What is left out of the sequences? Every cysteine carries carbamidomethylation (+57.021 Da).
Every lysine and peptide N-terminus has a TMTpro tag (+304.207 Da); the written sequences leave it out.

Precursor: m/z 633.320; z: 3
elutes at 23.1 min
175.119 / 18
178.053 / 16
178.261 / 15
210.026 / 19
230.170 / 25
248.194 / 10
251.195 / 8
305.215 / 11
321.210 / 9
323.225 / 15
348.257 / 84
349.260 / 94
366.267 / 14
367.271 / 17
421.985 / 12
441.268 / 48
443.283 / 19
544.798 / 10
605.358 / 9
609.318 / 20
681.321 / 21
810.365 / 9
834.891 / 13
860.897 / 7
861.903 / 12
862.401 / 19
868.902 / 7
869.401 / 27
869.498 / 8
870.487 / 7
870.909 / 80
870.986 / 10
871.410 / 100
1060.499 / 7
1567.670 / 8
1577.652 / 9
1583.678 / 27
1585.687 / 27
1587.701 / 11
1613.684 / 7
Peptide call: TCDESSFCKR - 0.90
Chemical formula: C66[13C]14H130N18[15N]4O26S2
Matched intensity: 10%
Bonds covered: 3 of 9
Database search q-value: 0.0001
Protein: Neutral alpha-glucosidase AB (Ganab, Q8BHN3)
Protein positions: 40-49
Taxon: Mus musculus
Precursor neutral mass: 1896.938 Da
Fragment assignments: 681.32 [b3], 609.32 [y7^2], 175.12 [y1], 305.22 [tag ion], 544.80 [y6^2], 810.37 [b4]

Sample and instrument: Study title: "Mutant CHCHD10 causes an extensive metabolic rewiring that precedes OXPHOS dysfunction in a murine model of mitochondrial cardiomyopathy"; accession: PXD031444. The biological material was derived from Mus musculus. Sample conditions: material: heart. Protease used: trypsin. Spectra from Orbitrap Fusion Lumos, fragmentation method HCD.